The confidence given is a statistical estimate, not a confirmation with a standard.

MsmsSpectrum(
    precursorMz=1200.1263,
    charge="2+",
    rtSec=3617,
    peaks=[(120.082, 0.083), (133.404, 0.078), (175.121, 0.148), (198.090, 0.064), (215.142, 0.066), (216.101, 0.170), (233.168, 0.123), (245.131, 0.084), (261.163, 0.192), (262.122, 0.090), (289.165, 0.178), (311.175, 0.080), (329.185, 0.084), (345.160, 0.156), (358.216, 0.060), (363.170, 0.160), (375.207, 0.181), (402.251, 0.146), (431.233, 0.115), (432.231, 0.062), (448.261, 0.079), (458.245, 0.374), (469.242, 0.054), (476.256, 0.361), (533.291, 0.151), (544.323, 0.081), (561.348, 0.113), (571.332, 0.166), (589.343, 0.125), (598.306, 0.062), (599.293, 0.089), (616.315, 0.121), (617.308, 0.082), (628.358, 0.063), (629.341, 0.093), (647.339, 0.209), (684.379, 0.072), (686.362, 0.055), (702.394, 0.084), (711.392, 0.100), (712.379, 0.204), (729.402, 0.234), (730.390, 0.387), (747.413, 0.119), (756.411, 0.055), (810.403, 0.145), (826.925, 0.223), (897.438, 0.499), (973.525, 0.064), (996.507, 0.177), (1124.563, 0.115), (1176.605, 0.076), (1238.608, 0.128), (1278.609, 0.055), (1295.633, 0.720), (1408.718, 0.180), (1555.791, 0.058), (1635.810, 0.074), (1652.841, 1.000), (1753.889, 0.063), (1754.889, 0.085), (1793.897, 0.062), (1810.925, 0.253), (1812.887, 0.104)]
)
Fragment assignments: [(1652.841, "y14"), (1295.633, "y11"), (897.438, "y7"), (730.390, "b7-NH3"), (458.245, "b4-H2O"), (476.256, "b4"), (1810.925, "y16"), (729.402, "b7-H2O"), (826.925, "y14²⁺"), (647.339, "y5"), (261.163, "b2"), (375.207, "b3"), (1408.718, "y12"), (289.165, "y2"), (996.507, "y8"), (216.101, "internal NT"), (571.332, "b5-H2O"), (363.170, "internal FNT"), (345.160, "internal FNT-H2O"), (533.291, "y4"), (175.121, "y1"), (402.251, "y3"), (810.403, "y6"), (1238.608, "y10"), (589.343, "b5"), (233.168, "a2"), (747.413, "b7"), (1124.563, "y9"), (561.348, "a5"), (629.341, "b6-NH3"), (262.122, "internal FN"), (1754.889, "y15 M+1"), (245.131, "internal PF"), (329.185, "internal NTL"), (120.082, "Imm-F"), (311.175, "internal NTL-H2O"), (448.261, "a4"), (1635.810, "y14-NH3"), (215.142, "internal TL"), (973.525, "b9-H2O"), (198.090, "internal NT-H2O"), (1753.889, "y15"), (628.358, "b6-H2O"), (1793.897, "y16-NH3"), (432.231, "internal FIGN"), (358.216, "internal PFI"), (1555.791, "y13"), (1278.609, "y11-NH3")]
Candidate sequences:
1. IFNTLGTPFIGNQVSYNMLNR - 99%
Mods: none
Formula: C108H167N29O31S
Calculated monoisotopic mass: 2398.2104 Da
Observed mass: 2398.238 Da

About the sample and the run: Proteins were digested with trypsin. Fragmentation by HCD; spectra measured on Q Exactive HF-X.